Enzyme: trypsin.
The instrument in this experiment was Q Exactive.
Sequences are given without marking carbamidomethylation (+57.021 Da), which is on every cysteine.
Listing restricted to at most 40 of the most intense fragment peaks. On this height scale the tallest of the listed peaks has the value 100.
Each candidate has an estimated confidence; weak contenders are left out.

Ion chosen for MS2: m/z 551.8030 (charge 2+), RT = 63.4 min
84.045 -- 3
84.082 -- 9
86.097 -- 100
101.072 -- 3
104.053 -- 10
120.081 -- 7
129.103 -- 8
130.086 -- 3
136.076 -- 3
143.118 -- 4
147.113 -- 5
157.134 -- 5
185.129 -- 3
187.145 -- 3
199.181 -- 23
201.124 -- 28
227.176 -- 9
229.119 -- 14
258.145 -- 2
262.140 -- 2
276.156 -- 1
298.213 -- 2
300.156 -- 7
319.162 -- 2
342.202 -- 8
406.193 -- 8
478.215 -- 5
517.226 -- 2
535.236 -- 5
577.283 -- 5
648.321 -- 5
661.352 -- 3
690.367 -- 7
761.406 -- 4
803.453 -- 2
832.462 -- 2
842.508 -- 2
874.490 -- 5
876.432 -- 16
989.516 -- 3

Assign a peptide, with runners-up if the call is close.
ILDLIESGN[Deamidated]K
Probability correct: 99%
Runners-up: none in contention

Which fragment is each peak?
147.113 y1; 262.140 y2; 319.162 y3; 406.193 y4; 535.236 y5; 648.321 y6; 761.406 y7; 876.432 y8; 989.516 y9; 227.176 b2; 342.202 b3; 129.103 y1-H2O; 130.086 y1-NH3; 517.226 y5-H2O; 199.181 a2; 201.124 LD-CO internal; 229.119 LD internal; 84.045 imm E-H2O; 84.082 imm K-NH3; 86.097 imm L/I